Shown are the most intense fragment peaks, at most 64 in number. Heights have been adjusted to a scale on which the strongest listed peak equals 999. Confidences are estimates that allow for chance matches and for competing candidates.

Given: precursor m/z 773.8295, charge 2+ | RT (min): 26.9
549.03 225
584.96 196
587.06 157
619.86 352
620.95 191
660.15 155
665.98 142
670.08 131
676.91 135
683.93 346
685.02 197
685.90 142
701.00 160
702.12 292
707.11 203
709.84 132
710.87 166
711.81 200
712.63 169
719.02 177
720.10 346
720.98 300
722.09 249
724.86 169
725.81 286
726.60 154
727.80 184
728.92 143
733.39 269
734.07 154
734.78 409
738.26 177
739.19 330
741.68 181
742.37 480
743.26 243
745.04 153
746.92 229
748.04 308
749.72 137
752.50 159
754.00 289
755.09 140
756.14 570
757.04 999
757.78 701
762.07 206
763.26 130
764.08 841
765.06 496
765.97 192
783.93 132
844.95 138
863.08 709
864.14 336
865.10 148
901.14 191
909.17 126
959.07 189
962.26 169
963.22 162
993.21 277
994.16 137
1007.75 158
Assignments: [(549.03, "y5"), (619.86, "y6 +A"), (707.11, "y7 +S"), (764.08, "y8 +G"), (863.08, "y9 +V"), (962.26, "y10 +V"), (584.96, "b5"), (683.93, "b6 +V"), (665.98, "b6-H2O"), (909.17, "b9-H2O"), (620.95, "y6 M+1"), (685.02, "b6 M+1"), (864.14, "y9 M+1")]
First choice: GM[+15.9949]GC[+57.0215]YVVGSAGSEEK (confidence 99%)
Mods: oxidation on M2 and carbamidomethylation on C4 | Calculated monoisotopic mass: 1545.6439 Da | Intensity explained: 25% | Cleavages seen: 6 of 14 | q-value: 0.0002 | Precursor neutral mass: 1545.644 Da

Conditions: The peptides result from digestion with trypsin. The fragmentation method was CID. Fragment m/z values are accurate only to about 0.5.